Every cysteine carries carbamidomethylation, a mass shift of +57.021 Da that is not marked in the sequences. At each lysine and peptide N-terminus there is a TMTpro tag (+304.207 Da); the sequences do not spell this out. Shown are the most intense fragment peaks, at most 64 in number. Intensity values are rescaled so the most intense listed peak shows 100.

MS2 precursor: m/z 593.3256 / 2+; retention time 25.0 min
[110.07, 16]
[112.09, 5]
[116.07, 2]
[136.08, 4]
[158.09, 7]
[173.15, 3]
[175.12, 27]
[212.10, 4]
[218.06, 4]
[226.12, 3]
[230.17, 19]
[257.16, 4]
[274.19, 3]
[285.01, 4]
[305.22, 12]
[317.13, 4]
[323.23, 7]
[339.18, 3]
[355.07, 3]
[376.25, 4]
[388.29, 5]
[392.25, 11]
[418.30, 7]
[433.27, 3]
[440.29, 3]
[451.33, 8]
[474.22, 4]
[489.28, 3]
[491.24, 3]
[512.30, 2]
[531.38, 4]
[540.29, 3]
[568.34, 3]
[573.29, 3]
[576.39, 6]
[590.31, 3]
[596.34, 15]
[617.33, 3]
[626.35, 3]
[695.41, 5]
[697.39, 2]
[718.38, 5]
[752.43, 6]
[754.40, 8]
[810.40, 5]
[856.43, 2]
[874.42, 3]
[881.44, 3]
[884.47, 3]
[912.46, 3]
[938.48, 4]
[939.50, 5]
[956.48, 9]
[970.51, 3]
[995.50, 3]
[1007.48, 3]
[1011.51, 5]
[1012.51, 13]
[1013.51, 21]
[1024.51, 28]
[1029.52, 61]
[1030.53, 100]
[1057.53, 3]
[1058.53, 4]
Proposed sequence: AGYVGCVR [0.99]
PTMs: only the fixed ones
Monoisotopic mass: 1184.6297 Da
Precursor error: +5.9 ppm
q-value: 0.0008
Measured neutral mass: 1184.637 Da
Ion assignments:
112.09  immonium R-NH3
136.08  immonium Y
158.09  y1-NH3
175.12  y1
257.16  y2-NH3
274.19  y2
305.22  cleaved tag
317.13  internal VGC
376.25  b1
433.27  b2
474.22  y4-NH3
491.24  y4
568.34  a3
573.29  y5-NH3
590.31  y5
596.34  b3
695.41  b4
752.43  b5
810.40  y7
884.47  a6
912.46  b6

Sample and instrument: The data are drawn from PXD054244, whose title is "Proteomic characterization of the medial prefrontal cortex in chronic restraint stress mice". Origin (species): Mus musculus. The sample: material: medial prefrontal cortex. The enzyme used for digestion was trypsin. The experiment used Orbitrap Fusion Lumos as its mass spectrometer.